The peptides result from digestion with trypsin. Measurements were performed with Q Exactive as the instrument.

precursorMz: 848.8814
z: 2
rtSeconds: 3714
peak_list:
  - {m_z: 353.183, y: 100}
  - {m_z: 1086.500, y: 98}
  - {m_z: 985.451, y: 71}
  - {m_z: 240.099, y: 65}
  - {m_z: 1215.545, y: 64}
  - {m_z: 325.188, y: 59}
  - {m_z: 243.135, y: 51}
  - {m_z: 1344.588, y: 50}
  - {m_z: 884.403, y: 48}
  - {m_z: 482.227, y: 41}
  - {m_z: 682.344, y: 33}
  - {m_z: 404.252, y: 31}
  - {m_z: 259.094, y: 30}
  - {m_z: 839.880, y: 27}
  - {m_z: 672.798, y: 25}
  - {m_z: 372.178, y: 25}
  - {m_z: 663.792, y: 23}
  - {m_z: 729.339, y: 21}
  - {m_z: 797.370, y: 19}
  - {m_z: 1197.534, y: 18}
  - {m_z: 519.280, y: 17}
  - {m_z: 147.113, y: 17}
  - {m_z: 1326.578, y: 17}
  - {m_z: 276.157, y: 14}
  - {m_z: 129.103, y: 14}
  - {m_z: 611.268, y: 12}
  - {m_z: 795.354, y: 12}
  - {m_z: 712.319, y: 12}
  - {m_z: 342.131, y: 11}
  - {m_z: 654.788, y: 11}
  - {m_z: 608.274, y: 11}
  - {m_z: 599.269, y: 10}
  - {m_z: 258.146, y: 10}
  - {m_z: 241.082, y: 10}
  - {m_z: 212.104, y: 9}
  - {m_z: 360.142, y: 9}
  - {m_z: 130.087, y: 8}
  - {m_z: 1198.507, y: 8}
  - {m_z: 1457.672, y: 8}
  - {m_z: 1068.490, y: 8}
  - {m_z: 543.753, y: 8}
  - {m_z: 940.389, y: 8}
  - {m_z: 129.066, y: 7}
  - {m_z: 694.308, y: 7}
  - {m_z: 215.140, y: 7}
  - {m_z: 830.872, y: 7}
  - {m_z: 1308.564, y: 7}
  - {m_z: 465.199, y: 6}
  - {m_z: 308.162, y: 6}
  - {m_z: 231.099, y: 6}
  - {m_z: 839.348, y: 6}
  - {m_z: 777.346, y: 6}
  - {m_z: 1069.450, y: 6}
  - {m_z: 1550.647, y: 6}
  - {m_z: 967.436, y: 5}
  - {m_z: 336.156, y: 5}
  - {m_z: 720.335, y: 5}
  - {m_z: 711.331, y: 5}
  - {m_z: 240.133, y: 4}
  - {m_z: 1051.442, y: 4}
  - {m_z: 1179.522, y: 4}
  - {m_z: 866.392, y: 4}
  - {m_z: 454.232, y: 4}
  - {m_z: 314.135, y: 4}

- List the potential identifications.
  (-17.03)-QQIEETTSDYDKEK
How sure: 0.99

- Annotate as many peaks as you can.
    147.11 y1
  276.16 y2
  404.25 y3
  519.28 y4
  682.34 y5
  797.37 y6
  884.40 y7
  985.45 y8
  1086.50 y9
  543.75 y9(2+)
  1215.55 y10
  608.27 y10(2+)
  1344.59 y11
  672.80 y11(2+)
  1457.67 y12
  729.34 y12(2+)
  240.10 b2
  353.18 b3
  482.23 b4
  611.27 b5
  712.32 b6
  1550.65 b13
  129.10 y1-H2O
  130.09 y1-NH3
  258.15 y2-H2O
  866.39 y7-H2O
  967.44 y8-H2O
  1068.49 y9-H2O
  1197.53 y10-H2O
  1198.51 y10-NH3
  599.27 y10-H2O(2+)
  1326.58 y11-H2O
  663.79 y11-H2O(2+)
  720.34 y12-H2O(2+)
  336.16 b3-NH3
  465.20 b4-NH3
  694.31 b6-H2O
  795.35 b7-H2O
  212.10 a2
  325.19 a3
  454.23 a4
  839.88 prec-H2O(2+)
  215.14 internal IE-CO
  231.10 internal ET
  241.08 internal EE-H2O
  243.14 internal IE
  259.09 internal EE
  342.13 internal EET-H2O
  360.14 internal EET
  372.18 internal IEE

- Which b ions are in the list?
  b2, b3, b4, b5, b6 and b13.